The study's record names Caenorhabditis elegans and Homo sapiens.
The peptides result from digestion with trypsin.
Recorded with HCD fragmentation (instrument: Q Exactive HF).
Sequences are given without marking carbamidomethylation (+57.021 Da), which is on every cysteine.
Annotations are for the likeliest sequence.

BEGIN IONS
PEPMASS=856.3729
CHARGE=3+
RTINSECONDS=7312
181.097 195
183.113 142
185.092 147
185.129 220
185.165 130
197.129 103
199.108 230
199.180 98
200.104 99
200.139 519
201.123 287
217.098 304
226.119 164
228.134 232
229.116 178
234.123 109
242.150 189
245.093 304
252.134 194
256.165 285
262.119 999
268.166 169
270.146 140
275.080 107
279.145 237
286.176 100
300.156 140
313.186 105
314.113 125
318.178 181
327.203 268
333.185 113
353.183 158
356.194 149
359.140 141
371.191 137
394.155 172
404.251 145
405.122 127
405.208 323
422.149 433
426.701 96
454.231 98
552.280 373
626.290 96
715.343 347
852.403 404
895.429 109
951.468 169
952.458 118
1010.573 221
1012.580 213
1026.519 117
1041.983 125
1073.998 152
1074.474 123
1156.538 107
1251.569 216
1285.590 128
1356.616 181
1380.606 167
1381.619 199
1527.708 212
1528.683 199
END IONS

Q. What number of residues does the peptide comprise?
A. The peptide is 22 residues long.

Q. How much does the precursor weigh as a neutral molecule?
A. Result 2566.097 Da; calc: (m/z − 1.00728) × 3.

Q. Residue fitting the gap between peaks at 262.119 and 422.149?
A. The match is cysteine (C) with carbamidomethylation: gap 160.030, residue mass 160.031.

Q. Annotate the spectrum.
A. {"b2": 262.119, "b3": 422.149, "y7": 852.403, "y5": 552.280, "y6": 715.343, "y4": 405.208, "b2-17": 245.093, "y11": 1251.569, "y13": 1527.708, "y12 isotope": 1381.619, "PTA-18 internal": 252.134, "y3": 318.178, "a3": 394.155, "y8": 951.468, "y12": 1380.606, "CPT internal": 359.140, "PTA internal": 270.146, "PTAT internal": 371.191, "b3-17": 405.122, "a2": 234.123, "y7(2+)": 426.701, "y11(2+)": 626.290}

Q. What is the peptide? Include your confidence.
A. FNCPTATTM(ox)FEGNEVHYFSGNK (firm)

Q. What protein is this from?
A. Translocation protein SEC62 (sec-62, Q18093, Caenorhabditis elegans), residues 30 to 51.

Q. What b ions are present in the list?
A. b2 and b3.